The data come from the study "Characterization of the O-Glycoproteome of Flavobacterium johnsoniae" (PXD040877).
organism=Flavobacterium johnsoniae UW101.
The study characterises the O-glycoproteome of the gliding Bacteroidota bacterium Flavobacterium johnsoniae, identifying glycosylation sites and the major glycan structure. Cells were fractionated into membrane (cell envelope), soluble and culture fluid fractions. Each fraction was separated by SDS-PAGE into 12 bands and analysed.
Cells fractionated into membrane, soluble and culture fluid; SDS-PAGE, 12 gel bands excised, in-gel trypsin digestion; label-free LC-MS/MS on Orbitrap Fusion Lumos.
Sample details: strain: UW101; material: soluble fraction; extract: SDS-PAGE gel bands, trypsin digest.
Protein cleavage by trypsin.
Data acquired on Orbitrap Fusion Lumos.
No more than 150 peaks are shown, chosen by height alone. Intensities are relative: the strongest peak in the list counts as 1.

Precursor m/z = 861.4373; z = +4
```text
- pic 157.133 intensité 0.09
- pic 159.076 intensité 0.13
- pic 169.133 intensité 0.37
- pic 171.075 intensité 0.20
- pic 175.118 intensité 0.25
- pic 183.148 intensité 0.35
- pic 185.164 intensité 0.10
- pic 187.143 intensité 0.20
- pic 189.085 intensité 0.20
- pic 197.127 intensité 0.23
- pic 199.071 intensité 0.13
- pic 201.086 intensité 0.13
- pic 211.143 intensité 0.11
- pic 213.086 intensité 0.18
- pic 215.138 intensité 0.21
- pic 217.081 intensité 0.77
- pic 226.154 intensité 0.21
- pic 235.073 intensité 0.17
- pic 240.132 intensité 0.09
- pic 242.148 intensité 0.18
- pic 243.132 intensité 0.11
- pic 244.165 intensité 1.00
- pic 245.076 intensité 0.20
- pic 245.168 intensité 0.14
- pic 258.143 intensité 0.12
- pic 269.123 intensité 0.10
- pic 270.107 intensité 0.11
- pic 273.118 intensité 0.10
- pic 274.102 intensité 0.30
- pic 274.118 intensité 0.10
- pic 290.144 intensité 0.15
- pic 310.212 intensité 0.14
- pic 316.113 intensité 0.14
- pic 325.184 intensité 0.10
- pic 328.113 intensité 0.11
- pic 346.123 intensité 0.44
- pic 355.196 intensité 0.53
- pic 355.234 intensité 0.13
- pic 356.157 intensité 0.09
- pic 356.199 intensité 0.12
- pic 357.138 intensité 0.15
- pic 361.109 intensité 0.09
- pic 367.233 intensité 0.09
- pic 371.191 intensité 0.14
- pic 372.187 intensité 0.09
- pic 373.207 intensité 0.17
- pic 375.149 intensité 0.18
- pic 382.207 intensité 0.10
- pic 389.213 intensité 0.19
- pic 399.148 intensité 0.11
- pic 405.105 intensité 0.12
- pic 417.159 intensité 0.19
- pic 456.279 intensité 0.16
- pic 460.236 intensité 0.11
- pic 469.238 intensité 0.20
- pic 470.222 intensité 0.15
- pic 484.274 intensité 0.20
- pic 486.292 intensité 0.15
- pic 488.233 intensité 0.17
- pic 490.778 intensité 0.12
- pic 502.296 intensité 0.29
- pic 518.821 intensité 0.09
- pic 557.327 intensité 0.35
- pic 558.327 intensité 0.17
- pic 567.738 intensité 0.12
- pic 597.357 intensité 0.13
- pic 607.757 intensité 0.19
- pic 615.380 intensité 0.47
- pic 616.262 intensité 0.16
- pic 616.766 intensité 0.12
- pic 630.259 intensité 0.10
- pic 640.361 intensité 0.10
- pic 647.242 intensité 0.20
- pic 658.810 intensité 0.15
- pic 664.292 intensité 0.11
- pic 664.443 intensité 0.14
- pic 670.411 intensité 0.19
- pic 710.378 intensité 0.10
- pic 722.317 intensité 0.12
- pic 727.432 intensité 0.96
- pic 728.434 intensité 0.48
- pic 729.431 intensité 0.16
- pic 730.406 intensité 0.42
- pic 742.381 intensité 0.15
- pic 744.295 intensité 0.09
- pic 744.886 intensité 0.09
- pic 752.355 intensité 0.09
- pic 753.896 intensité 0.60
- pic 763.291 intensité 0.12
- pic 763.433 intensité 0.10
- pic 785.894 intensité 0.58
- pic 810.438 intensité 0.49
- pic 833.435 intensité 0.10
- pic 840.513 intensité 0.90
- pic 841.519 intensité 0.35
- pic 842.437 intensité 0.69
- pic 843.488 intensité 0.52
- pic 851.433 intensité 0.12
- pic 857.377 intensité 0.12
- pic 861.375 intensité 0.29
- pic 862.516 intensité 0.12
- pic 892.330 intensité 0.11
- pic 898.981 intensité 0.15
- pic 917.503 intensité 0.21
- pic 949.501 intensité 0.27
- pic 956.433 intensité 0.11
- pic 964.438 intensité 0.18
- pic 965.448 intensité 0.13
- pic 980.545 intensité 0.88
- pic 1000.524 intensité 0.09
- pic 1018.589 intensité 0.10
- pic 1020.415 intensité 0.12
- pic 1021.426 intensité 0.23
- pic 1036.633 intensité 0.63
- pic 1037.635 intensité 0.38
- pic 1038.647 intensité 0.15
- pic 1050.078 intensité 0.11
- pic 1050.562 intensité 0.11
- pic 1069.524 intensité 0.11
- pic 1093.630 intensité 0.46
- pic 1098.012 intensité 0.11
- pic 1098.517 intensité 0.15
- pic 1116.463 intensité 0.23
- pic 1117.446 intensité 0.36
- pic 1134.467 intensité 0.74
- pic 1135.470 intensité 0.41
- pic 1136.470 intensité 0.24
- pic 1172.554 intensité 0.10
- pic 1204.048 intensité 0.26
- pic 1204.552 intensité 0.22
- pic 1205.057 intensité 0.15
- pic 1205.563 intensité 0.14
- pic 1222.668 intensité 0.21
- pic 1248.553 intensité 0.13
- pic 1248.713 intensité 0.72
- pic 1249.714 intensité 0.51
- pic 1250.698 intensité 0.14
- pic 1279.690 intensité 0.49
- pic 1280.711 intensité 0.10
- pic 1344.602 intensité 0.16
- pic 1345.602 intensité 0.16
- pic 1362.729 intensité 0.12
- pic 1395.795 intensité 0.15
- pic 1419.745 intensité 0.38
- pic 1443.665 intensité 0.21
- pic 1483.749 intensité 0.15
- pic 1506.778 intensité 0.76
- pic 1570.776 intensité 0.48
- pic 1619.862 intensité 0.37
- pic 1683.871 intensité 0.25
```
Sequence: TGDTLC[+57.0215]DEKNPIVLESM[+15.9949]KFPDPVIGIAIEPK
Confidence: near certain
Mods: carbamidomethylation on C6 and oxidation on M17; Chemical formula: C152H248N36O50S2; Monoisotopic mass: 3441.7411 Da; Precursor mass error: -6.1 ppm; Share of listed intensity explained: 42%; Backbone bonds with an ion: 19 of 30; Precursor neutral mass: 3441.720 Da
Explained peaks: 159.076 [b2], 226.154 [y2-H2O], 242.148 [GIA internal], 244.165 [y2], 245.168 [y2 M+1], 274.102 [b3], 310.212 [PIV internal], 325.184 [NPI internal], 355.196 [y3-H2O], 355.234 [IGIA internal], 356.199 [y3-H2O M+1], 357.138 [b4-H2O], 367.233 [PVIG internal], 372.187 [EKN internal], 373.207 [y3], 375.149 [b4], 405.105 [C[+57.0215]DE internal], 460.236 [a5], 469.238 [EKNP internal], 470.222 [b5-H2O], 486.292 [y4], 488.233 [b5], 518.821 [y10++], 557.327 [y5], 558.327 [y5 M+1], 567.738 [b10++], 616.262 [b11++], 616.766 [b11++ M+1], 664.292 [b12-NH3++], 670.411 [y6], 727.432 [y7], 728.434 [y7 M+1], 729.431 [y7 M+2], 763.291 [b7], 840.513 [y8], 841.519 [y8 M+1], 892.330 [b8], 1036.633 [y10], 1037.635 [y10 M+1], 1038.647 [y10 M+2], 1050.078 [y19++], 1098.012 [b19++], 1098.517 [b19++ M+1], 1116.463 [b10-H2O], 1117.446 [b10-NH3], 1134.467 [b10], 1135.470 [b10 M+1], 1136.470 [b10 M+2], 1204.048 [b21++], 1204.552 [b21++ M+1], 1205.057 [b21++ M+2], 1205.563 [b21++ M+3], 1248.713 [y12], 1249.714 [y12 M+1], 1344.602 [b12], 1345.602 [b12 M+1], 1443.665 [b13]